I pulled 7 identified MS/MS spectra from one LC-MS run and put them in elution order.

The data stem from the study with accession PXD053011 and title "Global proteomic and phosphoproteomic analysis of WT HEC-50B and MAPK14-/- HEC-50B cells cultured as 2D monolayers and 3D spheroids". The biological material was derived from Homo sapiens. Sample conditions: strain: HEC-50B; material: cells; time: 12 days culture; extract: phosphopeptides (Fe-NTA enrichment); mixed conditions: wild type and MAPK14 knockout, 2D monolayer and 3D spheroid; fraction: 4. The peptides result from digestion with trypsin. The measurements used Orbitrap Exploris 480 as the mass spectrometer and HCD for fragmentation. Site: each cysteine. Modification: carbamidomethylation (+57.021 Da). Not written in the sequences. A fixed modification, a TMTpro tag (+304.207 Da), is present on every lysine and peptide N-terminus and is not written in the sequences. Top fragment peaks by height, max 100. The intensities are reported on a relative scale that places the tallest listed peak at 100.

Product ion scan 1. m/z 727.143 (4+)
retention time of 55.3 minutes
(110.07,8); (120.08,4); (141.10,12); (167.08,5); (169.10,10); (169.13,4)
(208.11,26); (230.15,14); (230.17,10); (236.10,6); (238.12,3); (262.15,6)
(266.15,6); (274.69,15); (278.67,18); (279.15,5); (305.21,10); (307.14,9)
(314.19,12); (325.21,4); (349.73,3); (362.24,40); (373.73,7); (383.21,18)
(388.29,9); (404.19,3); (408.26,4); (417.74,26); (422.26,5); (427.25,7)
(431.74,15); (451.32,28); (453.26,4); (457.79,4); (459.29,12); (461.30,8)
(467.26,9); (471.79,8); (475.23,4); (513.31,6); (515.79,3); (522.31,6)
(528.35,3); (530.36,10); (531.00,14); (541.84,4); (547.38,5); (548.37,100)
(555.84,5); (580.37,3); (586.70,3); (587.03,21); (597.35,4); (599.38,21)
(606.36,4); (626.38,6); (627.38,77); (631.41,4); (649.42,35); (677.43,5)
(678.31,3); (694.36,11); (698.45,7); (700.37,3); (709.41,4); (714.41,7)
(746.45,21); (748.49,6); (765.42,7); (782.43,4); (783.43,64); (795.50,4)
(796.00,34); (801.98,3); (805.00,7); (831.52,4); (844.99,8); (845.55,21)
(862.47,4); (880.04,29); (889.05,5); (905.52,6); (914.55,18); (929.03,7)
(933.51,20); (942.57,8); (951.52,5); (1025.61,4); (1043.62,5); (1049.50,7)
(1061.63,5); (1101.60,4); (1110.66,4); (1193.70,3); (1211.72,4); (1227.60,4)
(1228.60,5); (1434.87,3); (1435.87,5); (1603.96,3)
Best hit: GPPASS[+79.9663]PAPAPKFS[+79.9663]PVTPK
Conf.: 99%
Competing matches: none in contention
Taxon: Homo sapiens | Observed mass: 2904.543 Da
Labelled peaks:
451.32 → y1 +K
548.37 → y2 +P
274.69 → y2²⁺
649.42 → y3 +T
325.21 → y3²⁺
748.49 → y4 +V
845.55 → y5 +P
844.99 → y9²⁺
929.03 → y11²⁺ +PA
362.24 → b1 +G
459.29 → b2 +P
627.38 → b4 +PA
714.41 → b5 +S
1049.50 → b8 +S[+79.9663]PA
530.36 → y2-H2O
631.41 → y3-H2O
457.79 → y6-H3PO4²⁺
1061.63 → y7-H3PO4
796.00 → y9-H3PO4²⁺
831.52 → y10-H3PO4²⁺
880.04 → y11-H3PO4²⁺
783.43 → b6-H3PO4
951.52 → b8-H3PO4
528.35 → a3
599.38 → a4
141.10 → PA-CO internal
169.10 → PA internal
266.15 → PPA internal
677.43 → PKF internal
698.45 → PAPK internal
120.08 → F immonium
305.21 → tag ion

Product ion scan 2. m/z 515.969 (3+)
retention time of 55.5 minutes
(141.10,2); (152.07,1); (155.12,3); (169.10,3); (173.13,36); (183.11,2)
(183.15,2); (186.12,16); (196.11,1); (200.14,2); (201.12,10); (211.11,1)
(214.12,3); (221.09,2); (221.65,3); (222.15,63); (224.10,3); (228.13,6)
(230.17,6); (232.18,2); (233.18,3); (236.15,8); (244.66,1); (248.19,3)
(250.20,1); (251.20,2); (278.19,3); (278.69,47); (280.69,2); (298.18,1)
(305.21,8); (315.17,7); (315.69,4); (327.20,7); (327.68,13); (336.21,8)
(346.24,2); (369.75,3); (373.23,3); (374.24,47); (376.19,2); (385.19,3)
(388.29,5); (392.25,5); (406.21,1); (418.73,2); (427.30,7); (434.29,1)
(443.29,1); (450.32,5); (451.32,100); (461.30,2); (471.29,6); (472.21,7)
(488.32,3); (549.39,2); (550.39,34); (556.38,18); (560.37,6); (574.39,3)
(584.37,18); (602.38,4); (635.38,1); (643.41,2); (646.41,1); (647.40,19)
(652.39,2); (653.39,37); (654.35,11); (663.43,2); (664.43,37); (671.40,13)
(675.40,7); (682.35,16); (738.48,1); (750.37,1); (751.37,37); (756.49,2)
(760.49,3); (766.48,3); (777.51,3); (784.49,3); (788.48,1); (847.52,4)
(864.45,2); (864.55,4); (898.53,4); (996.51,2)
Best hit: S[+79.9663]PISINVK
Conf.: 99%
Competing matches: none in contention
Taxon: Homo sapiens | Observed mass: 1544.885 Da
Labelled peaks:
451.32 → y1 +K
550.39 → y2 +V
664.43 → y3 +N
777.51 → y4 +I
864.55 → y5 +S
472.21 → b1 +S[+79.9663]
682.35 → b3 +PI
996.51 → b6 +SIN
434.29 → y1-NH3
647.40 → y3-NH3
760.49 → y4-NH3
847.52 → y5-NH3
471.29 → b2-H3PO4
584.37 → b3-H3PO4
671.40 → b4-H3PO4
751.37 → b4-H2O
784.49 → b5-H3PO4
864.45 → b5-H2O
898.53 → b6-H3PO4
654.35 → a3
173.13 → IS-CO internal
183.11 → IS-H2O internal
186.12 → NV-CO internal
200.14 → IN-CO internal
201.12 → IS internal
214.12 → NV internal
228.13 → IN internal
298.18 → PIS internal
315.17 → SIN internal
327.20 → INV internal
305.21 → tag ion

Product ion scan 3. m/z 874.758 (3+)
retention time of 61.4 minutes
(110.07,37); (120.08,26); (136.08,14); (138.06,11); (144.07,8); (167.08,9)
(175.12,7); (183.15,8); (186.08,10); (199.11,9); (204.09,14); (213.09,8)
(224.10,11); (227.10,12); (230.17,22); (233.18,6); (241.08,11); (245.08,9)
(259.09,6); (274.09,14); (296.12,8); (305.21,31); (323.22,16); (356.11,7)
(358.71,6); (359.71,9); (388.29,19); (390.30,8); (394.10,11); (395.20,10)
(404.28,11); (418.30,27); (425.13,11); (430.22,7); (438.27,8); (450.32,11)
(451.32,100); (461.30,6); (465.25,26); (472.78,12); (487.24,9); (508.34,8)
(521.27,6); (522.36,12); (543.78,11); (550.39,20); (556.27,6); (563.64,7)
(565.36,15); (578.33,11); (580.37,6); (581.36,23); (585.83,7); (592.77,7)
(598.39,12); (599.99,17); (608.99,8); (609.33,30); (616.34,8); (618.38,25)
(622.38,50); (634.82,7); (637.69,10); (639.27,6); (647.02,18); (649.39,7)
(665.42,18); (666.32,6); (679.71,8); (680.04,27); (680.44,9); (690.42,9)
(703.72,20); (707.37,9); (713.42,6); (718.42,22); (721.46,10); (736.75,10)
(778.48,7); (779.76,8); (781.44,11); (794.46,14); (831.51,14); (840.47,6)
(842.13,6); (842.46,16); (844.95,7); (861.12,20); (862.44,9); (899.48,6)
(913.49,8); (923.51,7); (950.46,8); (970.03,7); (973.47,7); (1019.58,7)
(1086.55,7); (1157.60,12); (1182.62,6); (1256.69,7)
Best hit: CPS[+79.9663]LDNLAVPES[+79.9663]PGVGGGK
Conf.: 99%
Competing matches: none in contention
Taxon: Homo sapiens | Observed mass: 2621.252 Da
Labelled peaks:
451.32 → y1 +K
508.34 → y2 +G
565.36 → y3 +G
622.38 → y4 +G
721.46 → y5 +V
778.48 → y6 +G
438.27 → y7²⁺ +P
634.82 → y10²⁺ +PES[+79.9663]
465.25 → b1 +C
472.78 → y8-H3PO4²⁺
585.83 → y10-H3PO4²⁺
973.47 → b6-H3PO4
1157.60 → b8-H3PO4
394.10 → PES[+79.9663] internal
305.21 → tag ion

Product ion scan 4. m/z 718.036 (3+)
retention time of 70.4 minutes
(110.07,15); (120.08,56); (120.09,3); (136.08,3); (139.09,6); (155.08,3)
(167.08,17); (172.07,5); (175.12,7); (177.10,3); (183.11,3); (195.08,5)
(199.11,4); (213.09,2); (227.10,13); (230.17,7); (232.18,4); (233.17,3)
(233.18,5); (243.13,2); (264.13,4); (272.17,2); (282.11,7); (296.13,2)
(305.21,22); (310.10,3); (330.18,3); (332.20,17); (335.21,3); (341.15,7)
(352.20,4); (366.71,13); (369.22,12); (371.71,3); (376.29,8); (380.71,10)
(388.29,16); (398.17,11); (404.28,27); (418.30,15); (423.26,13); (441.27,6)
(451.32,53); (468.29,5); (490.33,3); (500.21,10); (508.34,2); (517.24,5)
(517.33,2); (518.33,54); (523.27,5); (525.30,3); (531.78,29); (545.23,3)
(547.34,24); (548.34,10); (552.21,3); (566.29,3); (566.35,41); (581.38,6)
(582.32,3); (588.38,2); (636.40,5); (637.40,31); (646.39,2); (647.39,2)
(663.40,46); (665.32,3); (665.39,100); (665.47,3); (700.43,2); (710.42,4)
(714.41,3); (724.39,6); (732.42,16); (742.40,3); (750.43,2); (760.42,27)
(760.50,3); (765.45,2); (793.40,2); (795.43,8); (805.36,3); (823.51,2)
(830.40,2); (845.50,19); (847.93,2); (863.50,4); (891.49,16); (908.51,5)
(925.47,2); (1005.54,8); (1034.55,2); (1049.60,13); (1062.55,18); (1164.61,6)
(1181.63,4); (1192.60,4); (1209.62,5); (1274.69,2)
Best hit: VNFPENGFLS[+79.9663]PDK
Conf.: 99%
Competing matches: none in contention
Taxon: Homo sapiens | Observed mass: 2151.086 Da
Labelled peaks:
451.32 → y1 +K
566.35 → y2 +D
663.40 → y3 +P
332.20 → y3²⁺
830.40 → y4 +S[+79.9663]
404.28 → b1 +V
518.33 → b2 +N
665.39 → b3 +F
891.49 → b5 +PE
1005.54 → b6 +N
1062.55 → b7 +G
1209.62 → b8 +F
548.34 → y2-H2O
732.42 → y4-H3PO4
366.71 → y4-H3PO4²⁺
845.50 → y5-H3PO4
925.47 → y5-H2O
423.26 → y5-H3PO4²⁺
1049.60 → y7-H3PO4
525.30 → y7-H3PO4²⁺
582.32 → y8-H3PO4²⁺
647.39 → b3-H2O
1192.60 → b8-NH3
376.29 → a1
490.33 → a2
637.40 → a3
863.50 → a5
1181.63 → a8
172.07 → NG internal
199.11 → PE-CO internal
213.09 → PD internal
227.10 → PE internal
341.15 → PEN internal
398.17 → PENG internal
545.23 → PENGF internal
120.08 → F immonium
305.21 → tag ion

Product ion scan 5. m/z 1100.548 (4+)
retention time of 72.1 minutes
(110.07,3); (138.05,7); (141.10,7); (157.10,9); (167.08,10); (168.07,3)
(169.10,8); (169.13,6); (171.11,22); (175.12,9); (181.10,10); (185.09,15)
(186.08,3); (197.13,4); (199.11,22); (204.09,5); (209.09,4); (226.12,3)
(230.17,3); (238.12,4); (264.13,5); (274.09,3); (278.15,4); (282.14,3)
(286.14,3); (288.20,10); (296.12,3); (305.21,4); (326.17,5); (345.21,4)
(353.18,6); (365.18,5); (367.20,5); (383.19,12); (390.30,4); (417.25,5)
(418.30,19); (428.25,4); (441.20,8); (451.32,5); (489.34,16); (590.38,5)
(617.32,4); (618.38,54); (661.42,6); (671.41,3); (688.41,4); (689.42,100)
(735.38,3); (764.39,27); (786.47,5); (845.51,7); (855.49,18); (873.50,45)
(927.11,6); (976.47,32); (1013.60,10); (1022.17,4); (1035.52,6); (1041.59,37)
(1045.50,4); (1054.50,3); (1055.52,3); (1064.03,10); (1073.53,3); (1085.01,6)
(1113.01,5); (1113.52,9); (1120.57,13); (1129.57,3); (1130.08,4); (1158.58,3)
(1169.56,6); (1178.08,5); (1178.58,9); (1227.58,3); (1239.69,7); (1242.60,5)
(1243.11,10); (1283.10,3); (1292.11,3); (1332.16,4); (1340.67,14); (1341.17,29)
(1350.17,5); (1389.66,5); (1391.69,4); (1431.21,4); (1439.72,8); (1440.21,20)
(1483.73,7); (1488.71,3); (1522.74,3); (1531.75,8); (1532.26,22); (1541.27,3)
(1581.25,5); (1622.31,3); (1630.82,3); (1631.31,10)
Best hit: LAEAPSPAPTPSPTPVEDLGPQTSTSPGRLS[+79.9663]PDFAEELR
Conf.: 90%
Competing matches: LAEAPSPAPTPSPTPVEDLGPQTSTS[+79.9663]PGRLSPDFAEELR 5%
These differ only in where the modification sits.
Observed mass: 4398.163 Da
Labelled peaks for the first candidate:
175.12 → y1 +R
288.20 → y2 +L
417.25 → y3 +E
617.32 → y5 +AE
764.39 → y6 +F
976.47 → y8 +PD
1113.01 → y20²⁺
1169.56 → y21²⁺ +L
1389.66 → y25²⁺
1488.71 → y27²⁺ +PT
418.30 → b1 +L
489.34 → b2 +A
618.38 → b3 +E
689.42 → b4 +A
786.47 → b5 +P
873.50 → b6 +S
1041.59 → b8 +PA
1239.69 → b10 +PT
1045.50 → y9-H3PO4
1158.58 → y10-H3PO4
1035.52 → y19-H3PO4²⁺
1064.03 → y20-H3PO4²⁺
1120.57 → y21-H3PO4²⁺
1178.08 → y22-H3PO4²⁺
1242.60 → y23-H3PO4²⁺
1340.67 → y25-H3PO4²⁺
1439.72 → y27-H3PO4²⁺
1531.75 → y29-H3PO4²⁺
1630.82 → y31-H3PO4²⁺
671.41 → b4-H2O
855.49 → b6-H2O
390.30 → a1
590.38 → a3
661.42 → a4
845.51 → a6
1013.60 → a8
141.10 → AP-CO internal
157.10 → PS-CO internal
167.08 → PS-H2O internal
169.10 → AP internal
169.13 → PV-CO internal
171.11 → LG internal
181.10 → PT-H2O internal
185.09 → PS internal
197.13 → PV internal
199.11 → PT internal
226.12 → PQ internal
264.13 → PSP-H2O internal
282.14 → PSP internal
286.14 → TPS internal
326.17 → PVE internal
353.18 → APSP internal
367.20 → PAPT internal
383.19 → PTPS internal
441.20 → PVED internal
305.21 → tag ion
1113.52 → y20²⁺ 13C
1178.58 → y22-H3PO4²⁺ 13C
1243.11 → y23-H3PO4²⁺ 13C
1341.17 → y25-H3PO4²⁺ 13C
1440.21 → y27-H3PO4²⁺ 13C
1532.26 → y29-H3PO4²⁺ 13C
1631.31 → y31-H3PO4²⁺ 13C

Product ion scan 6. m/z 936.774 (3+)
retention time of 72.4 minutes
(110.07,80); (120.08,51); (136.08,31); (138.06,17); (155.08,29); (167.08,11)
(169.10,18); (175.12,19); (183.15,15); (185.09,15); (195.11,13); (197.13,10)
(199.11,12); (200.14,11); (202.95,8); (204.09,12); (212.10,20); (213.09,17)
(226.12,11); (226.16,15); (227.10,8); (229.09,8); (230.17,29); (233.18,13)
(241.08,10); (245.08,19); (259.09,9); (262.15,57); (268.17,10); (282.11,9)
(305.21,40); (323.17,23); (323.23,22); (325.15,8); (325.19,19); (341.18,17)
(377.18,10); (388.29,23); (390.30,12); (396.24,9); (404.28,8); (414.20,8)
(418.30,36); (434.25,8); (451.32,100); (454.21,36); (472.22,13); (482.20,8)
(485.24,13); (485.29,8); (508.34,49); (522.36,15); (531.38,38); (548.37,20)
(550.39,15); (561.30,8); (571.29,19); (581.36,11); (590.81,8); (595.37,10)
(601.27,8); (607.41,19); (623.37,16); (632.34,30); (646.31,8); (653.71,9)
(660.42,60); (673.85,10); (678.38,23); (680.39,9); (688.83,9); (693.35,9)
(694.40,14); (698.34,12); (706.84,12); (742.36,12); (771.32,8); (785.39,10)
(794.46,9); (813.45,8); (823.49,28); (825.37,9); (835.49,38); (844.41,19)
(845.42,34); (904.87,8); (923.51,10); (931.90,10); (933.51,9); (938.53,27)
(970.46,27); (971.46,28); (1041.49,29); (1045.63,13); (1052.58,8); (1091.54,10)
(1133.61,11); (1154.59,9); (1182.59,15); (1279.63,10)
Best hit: ILEYNNENDFLAGS[+79.9663]PDAAIDSR
Conf.: 99%
Competing matches: none in contention
Taxon: Homo sapiens | Observed mass: 2807.300 Da
Labelled peaks:
175.12 → y1 +R
262.15 → y2 +S
377.18 → y3 +D
561.30 → y5 +AI
632.34 → y6 +A
844.41 → y8 +PD
418.30 → b1 +I
531.38 → b2 +L
660.42 → b3 +E
823.49 → b4 +Y
414.20 → y8-NH3²⁺
970.46 → y10-H3PO4
1041.49 → y11-H3PO4
1154.59 → y12-H3PO4
390.30 → a1
120.08 → F immonium
136.08 → Y immonium
305.21 → tag ion
971.46 → y10-H3PO4 13C

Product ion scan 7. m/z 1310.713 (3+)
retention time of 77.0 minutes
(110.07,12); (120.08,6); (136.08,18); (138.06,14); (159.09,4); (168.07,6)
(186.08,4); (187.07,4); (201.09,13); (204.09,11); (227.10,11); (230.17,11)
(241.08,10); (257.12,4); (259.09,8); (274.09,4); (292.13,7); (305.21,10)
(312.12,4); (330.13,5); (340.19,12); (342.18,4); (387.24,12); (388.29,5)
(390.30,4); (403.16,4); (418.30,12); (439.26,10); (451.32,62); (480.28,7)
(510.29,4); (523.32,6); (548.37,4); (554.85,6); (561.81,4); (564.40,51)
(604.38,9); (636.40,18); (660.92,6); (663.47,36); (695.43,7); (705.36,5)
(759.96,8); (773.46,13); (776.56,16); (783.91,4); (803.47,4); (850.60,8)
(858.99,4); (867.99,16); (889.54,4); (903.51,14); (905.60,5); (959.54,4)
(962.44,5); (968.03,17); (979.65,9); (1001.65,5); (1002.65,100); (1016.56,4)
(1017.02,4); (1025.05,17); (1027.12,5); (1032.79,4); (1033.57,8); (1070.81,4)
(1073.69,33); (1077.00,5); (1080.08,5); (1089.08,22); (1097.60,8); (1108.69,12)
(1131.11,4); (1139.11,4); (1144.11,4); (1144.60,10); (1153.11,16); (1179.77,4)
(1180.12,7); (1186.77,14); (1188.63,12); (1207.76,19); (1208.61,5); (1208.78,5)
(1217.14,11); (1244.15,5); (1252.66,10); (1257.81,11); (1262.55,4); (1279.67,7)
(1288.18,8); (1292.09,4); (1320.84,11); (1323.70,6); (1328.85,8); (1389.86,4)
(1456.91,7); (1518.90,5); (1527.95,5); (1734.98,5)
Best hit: IKEEVLS[+79.9663]ESEAENQQAGAAALAPEIVIK
Conf.: 98%
Competing matches: none in contention
Taxon: Homo sapiens | Observed mass: 3929.117 Da
Labelled peaks:
451.32 → y1 +K
564.40 → y2 +I
663.47 → y3 +V
776.56 → y4 +I
905.60 → y5 +E
1002.65 → y6 +P
1073.69 → y7 +A
1186.77 → y8 +L
1257.81 → y9 +A
1328.85 → y10 +A
1456.91 → y12 +GA
1527.95 → y13 +A
418.30 → b1 +I
850.60 → b2 +K
979.65 → b3 +E
1108.69 → b4 +E
554.85 → b4²⁺
1207.76 → b5 +V
604.38 → b5²⁺
1320.84 → b6 +L
660.92 → b6²⁺
1017.02 → b12²⁺
1389.86 → b7-H3PO4
695.43 → b7-H3PO4²⁺
1518.90 → b8-H3PO4
759.96 → b8-H3PO4²⁺
803.47 → b9-H3PO4²⁺
1734.98 → b10-H3PO4
867.99 → b10-H3PO4²⁺
903.51 → b11-H3PO4²⁺
968.03 → b12-H3PO4²⁺
1025.05 → b13-H3PO4²⁺
1089.08 → b14-H3PO4²⁺
1153.11 → b15-H3PO4²⁺
1188.63 → b16-H3PO4²⁺
1217.14 → b17-H3PO4²⁺
1252.66 → b18-H3PO4²⁺
1288.18 → b19-H3PO4²⁺
1323.70 → b20-H3PO4²⁺
390.30 → a1
1179.77 → a5
201.09 → EA internal
227.10 → PE internal
241.08 → EE-H2O internal
257.12 → QQ internal
259.09 → EE internal
312.12 → EAE-H2O internal
330.13 → EAE internal
340.19 → PEI internal
439.26 → PEIV internal
305.21 → tag ion